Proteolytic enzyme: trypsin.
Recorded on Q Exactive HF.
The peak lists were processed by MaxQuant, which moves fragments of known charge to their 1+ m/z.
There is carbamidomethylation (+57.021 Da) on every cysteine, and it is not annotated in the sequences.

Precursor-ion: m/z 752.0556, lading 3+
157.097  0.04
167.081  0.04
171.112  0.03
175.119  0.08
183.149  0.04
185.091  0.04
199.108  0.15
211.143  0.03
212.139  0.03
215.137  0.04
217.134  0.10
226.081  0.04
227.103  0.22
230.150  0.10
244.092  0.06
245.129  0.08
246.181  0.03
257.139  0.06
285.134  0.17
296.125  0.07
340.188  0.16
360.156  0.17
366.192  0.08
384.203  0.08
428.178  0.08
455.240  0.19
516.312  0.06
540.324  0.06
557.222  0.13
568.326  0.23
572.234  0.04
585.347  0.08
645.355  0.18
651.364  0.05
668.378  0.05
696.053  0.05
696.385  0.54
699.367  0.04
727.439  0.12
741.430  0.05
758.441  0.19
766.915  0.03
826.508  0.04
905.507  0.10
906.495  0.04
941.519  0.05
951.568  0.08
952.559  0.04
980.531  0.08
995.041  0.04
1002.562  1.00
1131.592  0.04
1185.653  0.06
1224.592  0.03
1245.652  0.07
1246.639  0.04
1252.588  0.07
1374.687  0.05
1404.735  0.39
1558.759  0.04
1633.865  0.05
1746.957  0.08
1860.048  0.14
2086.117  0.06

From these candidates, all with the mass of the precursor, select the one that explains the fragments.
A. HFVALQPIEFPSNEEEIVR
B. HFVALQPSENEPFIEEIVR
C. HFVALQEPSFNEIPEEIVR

Which one? B, HFVALQPSENEPFIEEIVR. Counting the matched b and y ions gives 9 for A, 16 for B and 10 for C.

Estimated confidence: 99%
Labelled peaks: 175.12 = y1, 516.31 = y4, 645.36 = y5, 758.44 = y6, 905.51 = y7, 1002.56 = y8, 1131.59 = y9, 1245.65 = y10, 1374.69 = y11, 1558.76 = y13, 285.13 = b2, 384.20 = b3, 455.24 = b4, 568.33 = b5, 696.39 = b6, 1252.59 = b11, 366.19 = b3-H2O, 257.14 = a2, 540.32 = a5, 1224.59 = a11, 157.10 = internal PS-CO, 167.08 = internal PS-H2O, 171.11 = internal VA, 185.09 = internal PS, 199.11 = internal EP-CO, 217.13 = internal PF-CO, 226.08 = internal EN-H2O, 227.10 = internal EP, 244.09 = internal EN, 245.13 = internal PF, 428.18 = internal PSEN, 557.22 = internal PSENE